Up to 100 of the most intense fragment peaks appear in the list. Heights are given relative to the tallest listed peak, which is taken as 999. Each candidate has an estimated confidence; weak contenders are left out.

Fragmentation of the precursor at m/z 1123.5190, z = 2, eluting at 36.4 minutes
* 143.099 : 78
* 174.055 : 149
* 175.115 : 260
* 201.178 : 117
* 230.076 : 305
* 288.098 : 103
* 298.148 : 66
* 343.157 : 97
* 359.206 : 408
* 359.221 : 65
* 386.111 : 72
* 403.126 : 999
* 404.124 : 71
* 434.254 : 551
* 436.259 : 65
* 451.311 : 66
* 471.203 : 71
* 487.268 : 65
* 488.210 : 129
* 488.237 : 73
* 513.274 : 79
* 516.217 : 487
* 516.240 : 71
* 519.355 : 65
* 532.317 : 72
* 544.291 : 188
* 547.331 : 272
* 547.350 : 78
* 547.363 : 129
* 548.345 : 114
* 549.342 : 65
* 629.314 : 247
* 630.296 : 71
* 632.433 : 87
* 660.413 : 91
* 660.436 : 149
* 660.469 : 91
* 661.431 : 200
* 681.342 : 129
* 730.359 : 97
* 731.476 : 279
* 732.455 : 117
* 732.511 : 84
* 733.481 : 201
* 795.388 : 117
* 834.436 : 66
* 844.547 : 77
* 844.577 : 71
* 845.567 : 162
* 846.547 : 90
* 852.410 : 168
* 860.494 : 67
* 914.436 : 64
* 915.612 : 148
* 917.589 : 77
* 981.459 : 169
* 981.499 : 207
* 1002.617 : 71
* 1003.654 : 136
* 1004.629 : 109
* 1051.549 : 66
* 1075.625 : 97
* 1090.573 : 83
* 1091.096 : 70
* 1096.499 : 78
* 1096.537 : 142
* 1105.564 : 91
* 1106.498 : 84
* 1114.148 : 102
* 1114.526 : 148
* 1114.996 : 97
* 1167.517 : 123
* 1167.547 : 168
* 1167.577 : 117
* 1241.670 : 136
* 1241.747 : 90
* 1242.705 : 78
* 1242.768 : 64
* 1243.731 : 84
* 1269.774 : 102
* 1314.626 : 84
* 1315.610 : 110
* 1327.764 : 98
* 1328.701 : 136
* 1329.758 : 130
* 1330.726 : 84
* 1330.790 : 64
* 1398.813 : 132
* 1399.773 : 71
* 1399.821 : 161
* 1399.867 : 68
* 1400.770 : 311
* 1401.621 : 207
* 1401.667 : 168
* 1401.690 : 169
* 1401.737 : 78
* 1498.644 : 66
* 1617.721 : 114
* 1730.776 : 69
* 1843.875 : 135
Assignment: [Acetyl]-MNDLLTDSFADEGNHGQPSR
Reliability: very strong
Molecular formula: C92H140N28O36S
Precursor mass error: +23.5 ppm
Matched intensity: 28%
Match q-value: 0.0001
Ion assignments: 359.206 = y3; 487.268 = y4; 544.291 = y5; 681.342 = y6; 795.388 = y7; 852.410 = y8; 981.459 = y9; 1167.517 = y11; 1401.621 = y13; 1617.721 = y15; 1730.776 = y16; 1843.875 = y17; 174.055 = b1; 288.098 = b2; 403.126 = b3; 516.217 = b4; 1498.644 = y14-H2O; 1114.996 = prec-NH3(2+)

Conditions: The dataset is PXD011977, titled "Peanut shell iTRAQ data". The sample is from Arachis hypogaea. Proteins were cut into peptides with trypsin. The data come from TripleTOF 5600.